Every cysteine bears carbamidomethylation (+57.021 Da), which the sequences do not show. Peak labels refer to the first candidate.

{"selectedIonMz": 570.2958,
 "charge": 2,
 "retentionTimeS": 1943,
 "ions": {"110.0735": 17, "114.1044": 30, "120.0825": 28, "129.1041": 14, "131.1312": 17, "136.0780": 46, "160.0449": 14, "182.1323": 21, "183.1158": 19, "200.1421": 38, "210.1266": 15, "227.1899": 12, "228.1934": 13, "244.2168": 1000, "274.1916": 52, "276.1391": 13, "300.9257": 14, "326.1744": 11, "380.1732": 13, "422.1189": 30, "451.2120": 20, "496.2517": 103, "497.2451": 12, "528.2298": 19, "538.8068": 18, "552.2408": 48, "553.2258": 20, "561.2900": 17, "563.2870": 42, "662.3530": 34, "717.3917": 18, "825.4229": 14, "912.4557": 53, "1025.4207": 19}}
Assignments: 274.1916 (y2 +VR) | 563.2870 (y5 +SSD) | 662.3530 (y6 +V) | 825.4229 (y7 +Y) | 912.4557 (y8 +S) | 210.1266 (b2-H2O) | 200.1421 (a2) | 561.2900 (p-H2O^2) | 136.0780 (immonium Y)
Top candidate: QVSYVSSDVR
Reliability: 0.99
Mass error: +13.3 ppm
Explained intensity: 17%
Bonds covered: 5 of 9
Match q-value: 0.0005
Order not shown by the fragments: Q1-V2, S6-D8, V9-R10

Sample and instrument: The sample: material: bacterial cells; medium: meat simulation medium; time: exponential growth phase. Cleavage enzyme: trypsin. Fragment spectra were generated by HCD and measured on Q Exactive HF-X.